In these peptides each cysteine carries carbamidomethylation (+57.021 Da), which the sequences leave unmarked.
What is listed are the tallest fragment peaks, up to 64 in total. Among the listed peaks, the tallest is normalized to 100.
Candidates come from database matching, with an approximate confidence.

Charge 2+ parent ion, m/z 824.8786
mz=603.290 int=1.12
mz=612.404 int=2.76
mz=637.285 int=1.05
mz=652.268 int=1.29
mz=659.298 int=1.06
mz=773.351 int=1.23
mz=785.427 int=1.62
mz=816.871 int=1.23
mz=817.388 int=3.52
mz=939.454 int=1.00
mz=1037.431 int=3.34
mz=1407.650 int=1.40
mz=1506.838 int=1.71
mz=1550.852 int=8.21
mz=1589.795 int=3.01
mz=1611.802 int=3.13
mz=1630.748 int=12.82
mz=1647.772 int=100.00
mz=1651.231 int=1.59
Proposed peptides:
  EADQAHGQSFSSSAVK - 60%
Precursor neutral mass: 1647.743 Da
Identified fragments:
652.27,b6
603.29,y12++

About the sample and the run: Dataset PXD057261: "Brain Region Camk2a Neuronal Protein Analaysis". Organism: Mus musculus. Brain tissue sonicated in urea/SDS lysis buffer, lipid and nucleic acid removal, pre-clearing, enrichment of azide-labelled proteins on DBCO agarose beads, digestion, desalting; nanoElute C18 25 cm, 32 min gradient, timsTOF Pro DDA-PASEF. The proteins underwent trypsin digestion. The measurements were made on timsTOF Pro.